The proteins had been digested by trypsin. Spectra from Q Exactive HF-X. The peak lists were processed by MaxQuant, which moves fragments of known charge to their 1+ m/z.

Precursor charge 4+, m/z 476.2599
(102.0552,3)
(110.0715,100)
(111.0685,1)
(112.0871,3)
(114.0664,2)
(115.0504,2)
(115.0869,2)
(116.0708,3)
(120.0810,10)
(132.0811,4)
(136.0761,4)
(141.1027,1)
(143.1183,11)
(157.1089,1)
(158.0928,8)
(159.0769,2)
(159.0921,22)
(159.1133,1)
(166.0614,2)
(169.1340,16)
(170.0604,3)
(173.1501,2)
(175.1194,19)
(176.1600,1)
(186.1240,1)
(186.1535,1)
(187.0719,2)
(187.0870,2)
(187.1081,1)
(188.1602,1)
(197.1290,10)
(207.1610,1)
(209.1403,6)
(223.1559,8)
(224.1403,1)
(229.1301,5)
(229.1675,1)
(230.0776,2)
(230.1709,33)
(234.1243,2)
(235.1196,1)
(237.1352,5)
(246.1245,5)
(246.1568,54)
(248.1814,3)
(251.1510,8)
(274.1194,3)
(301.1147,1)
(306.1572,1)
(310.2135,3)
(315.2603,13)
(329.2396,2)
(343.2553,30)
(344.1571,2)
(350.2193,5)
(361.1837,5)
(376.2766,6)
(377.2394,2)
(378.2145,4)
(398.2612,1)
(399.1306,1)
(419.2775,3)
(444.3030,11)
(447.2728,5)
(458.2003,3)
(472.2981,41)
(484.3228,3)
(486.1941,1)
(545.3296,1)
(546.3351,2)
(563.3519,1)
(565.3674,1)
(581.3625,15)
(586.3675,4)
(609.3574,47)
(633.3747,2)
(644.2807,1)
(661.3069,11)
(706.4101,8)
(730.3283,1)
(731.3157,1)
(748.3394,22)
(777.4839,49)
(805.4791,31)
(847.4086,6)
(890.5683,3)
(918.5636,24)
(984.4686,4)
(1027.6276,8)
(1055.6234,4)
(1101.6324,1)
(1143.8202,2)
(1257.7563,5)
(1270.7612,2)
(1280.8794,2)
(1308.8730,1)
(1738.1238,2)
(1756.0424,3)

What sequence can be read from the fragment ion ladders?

Neutral mass 1901.010 Da (precursor m/z 476.2599, 4+).

y ions: C-terminus first, starting mass water plus a proton (19.018):
y1 175.1194: +156.1016 = R
y2 246.1568: +71.0374 = A
y3 361.1837: +115.0269 = D
y5 661.3069: +300.1232 = possibly H + Y, or N + W (order not shown)
y6 748.3394: +87.0325 = S
y7 847.4086: +99.0692 = V
y8 984.4686: +137.0600 = H
Delta (MH+ - last y): 917.55 = unidentified residues

Reading the b ions from the N-terminus, with a proton (1.007) as the start:
b1 343.2553: +342.2480 = L/I with the terminal +229.16
b2 472.2981: +129.0428 = E
b3 609.3574: +137.0593 = H
b4 706.4101: +97.0527 = P
b5 805.4791: +99.0690 = V
b6 918.5636: +113.0845 = L/I
b7 1055.6234: +137.0598 = H

Partial sequence: (+229.16)-LEHPVLHVS(300.1232 Da)DAR. L stands for leucine or isoleucine, which have the same mass.

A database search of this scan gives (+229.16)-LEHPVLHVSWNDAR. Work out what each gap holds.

300.1232: WN, 300.122 by calculation
Its calculated mass is 1901.011 Da, and the precursor gives 1901.010.

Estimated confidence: almost certain, 99%
Matched peaks:
mz,ion
102.06,imm E
110.07,imm H
112.09,imm R-17
157.11,y1-18
158.09,y1-17
159.08,internal DA-28
159.09,imm W
159.11,internal VS-28
169.13,internal PV-28
175.12,y1
187.07,internal DA
187.11,internal VS
197.13,internal PV
209.14,internal HV-28
223.16,internal LH-28
229.13,y2-17
230.08,internal ND
230.17,whole tag
235.12,internal HP
237.14,internal HV
246.12,internal SW-28
246.16,y2
251.15,internal LH
274.12,internal SW
301.11,internal NDA
310.21,internal PVL
315.26,a1
343.26,b1
344.16,y3-17
350.22,internal VLH
361.18,y3
444.30,a2
447.27,internal HPVL
458.20,y4-17
472.30,b2
581.36,a3
609.36,b3
633.37,internal PVLHVS
644.28,y5-17
661.31,y5
706.41,b4
730.33,y6-18
731.32,y6-17
748.34,y6
777.48,a5
805.48,b5
847.41,y7
890.57,a6
918.56,b6
984.47,y8
1027.63,a7
1055.62,b7